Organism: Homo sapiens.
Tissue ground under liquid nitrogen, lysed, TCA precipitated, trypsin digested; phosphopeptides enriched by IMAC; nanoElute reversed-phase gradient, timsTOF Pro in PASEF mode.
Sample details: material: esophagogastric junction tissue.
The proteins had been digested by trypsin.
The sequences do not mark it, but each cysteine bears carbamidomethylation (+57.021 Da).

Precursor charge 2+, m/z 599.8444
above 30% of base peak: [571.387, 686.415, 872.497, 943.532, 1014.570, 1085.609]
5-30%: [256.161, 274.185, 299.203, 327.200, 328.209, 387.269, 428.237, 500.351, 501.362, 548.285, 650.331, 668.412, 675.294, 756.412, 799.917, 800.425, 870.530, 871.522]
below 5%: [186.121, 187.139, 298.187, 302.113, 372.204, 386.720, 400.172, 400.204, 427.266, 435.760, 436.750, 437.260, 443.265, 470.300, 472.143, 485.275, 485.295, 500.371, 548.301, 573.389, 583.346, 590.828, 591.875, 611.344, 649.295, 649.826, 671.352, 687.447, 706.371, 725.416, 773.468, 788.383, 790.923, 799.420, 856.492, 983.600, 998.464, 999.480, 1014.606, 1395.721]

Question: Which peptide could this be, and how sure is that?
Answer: LAAAWDALIVR, probability 0.99

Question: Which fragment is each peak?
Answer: b3 = 256.16, y2 = 274.19, a4 = 299.20, internal WD = 302.11, b4 = 327.20, y3 = 387.27, y7-NH3++ = 428.24, y7++ = 436.75, y4 = 500.35, y5 = 571.39, y6-H2O = 668.41, y6 = 686.42, y7 = 872.50, y8 = 943.53, y9 = 1014.57, y10 = 1085.61